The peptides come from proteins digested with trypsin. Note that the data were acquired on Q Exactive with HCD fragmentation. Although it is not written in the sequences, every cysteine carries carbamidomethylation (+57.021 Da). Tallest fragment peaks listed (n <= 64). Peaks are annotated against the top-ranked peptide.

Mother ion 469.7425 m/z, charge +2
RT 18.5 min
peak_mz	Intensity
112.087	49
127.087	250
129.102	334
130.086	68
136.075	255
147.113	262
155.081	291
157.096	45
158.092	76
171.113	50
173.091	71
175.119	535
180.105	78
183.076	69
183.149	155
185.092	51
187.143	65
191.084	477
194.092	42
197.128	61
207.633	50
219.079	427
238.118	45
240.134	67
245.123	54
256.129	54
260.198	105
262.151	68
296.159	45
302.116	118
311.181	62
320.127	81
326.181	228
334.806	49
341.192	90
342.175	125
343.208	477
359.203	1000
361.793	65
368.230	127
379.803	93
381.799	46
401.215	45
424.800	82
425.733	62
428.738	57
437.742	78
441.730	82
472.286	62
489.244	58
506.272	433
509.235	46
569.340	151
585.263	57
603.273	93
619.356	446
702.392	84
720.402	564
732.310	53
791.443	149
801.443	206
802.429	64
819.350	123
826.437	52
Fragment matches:
| m/z | ion |
|---|---|
| 720.402 | y6 |
| 175.119 | y1 |
| 191.084 | a2 |
| 343.208 | y3 |
| 619.356 | y5 |
| 506.272 | y4 |
| 219.079 | b2 |
| 155.081 | b2-CH4SO |
| 136.075 | immonium Y |
| 326.181 | y3-NH3 |
| 791.443 | y7 |
| 302.116 | b3-H2O |
| 702.392 | y6-H2O |
| 320.127 | b3 |
| 437.742 | precursor-CH4SO²⁺ |
| 158.092 | y1-NH3 |
| 173.091 | internal AT |
| 489.244 | y4-NH3 |
| 256.129 | b3-CH4SO |
| 112.087 | immonium R-NH3 |
Top hit: M(+15.99)ATLYPAR
Reliability: almost certain
Molecular formula: C41H67N11O12S
Theoretical neutral mass: 937.4691 Da
Precursor mass error: +1.4 ppm
Bonds covered: 6 of 7
Observed mass: 937.470 Da